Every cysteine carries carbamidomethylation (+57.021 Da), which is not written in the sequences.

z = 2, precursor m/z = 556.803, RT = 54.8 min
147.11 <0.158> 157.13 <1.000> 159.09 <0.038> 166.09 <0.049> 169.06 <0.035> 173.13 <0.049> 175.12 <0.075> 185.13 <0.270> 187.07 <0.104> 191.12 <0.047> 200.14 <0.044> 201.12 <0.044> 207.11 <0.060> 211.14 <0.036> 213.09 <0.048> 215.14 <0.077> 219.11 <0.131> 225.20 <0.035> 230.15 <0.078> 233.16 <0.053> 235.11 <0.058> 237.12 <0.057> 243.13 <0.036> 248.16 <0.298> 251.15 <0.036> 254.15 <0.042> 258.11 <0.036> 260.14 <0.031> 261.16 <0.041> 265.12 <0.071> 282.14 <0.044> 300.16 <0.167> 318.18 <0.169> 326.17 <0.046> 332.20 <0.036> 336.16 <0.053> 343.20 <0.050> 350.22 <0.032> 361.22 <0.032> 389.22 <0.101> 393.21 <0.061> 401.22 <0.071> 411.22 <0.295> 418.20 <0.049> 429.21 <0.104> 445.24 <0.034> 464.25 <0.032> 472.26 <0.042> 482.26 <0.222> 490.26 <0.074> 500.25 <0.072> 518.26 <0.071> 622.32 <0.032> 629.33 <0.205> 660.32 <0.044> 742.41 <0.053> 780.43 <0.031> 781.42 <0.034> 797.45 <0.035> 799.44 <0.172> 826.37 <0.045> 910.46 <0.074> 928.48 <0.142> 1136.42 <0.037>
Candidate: ALEGLFAYTK
Posterior probability: 99%
Modified residues: none; Formula: C53H81N11O15; Intensity explained: 75%; Cleavages seen: 8 of 9; Measured neutral mass: 1111.591 Da
Peaks accounted for: y1 at 147.11; y2 at 248.16; y3 at 411.22; y4 at 482.26; y5 at 629.33; y6 at 742.41; y7 at 799.44; y8 at 928.48; b2 at 185.13; y2-18 at 230.15; y3-18 at 393.21; y4-18 at 464.25; y7-18 at 781.42; y8-18 at 910.46; a2 at 157.13; EG-18 internal at 169.06; EG internal at 187.07; FA-28 internal at 191.12; AY-28 internal at 207.11; LE-28 internal at 215.14; FA internal at 219.11; LF-28 internal at 233.16; AY internal at 235.11; YT-28 internal at 237.12; LE internal at 243.13; LF internal at 261.16; YT internal at 265.12; LEG-18 internal at 282.14; LEG internal at 300.16; GLF internal at 318.18; AYT internal at 336.16; GLFA internal at 389.22

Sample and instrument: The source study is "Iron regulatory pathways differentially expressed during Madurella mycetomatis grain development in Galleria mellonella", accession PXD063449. Species sampled: Madurella mycetomatis. Sample conditions: strain: MM55; material: mycelia; treatment: iron limitation; time: 7 days; medium: iron-deplete yeast nitrogen base with glucose and glutamine, pH 6.5; extract: SDS lysate, FASP tryptic digest. The digestion used trypsin. Instrument and fragmentation method: Q Exactive, HCD.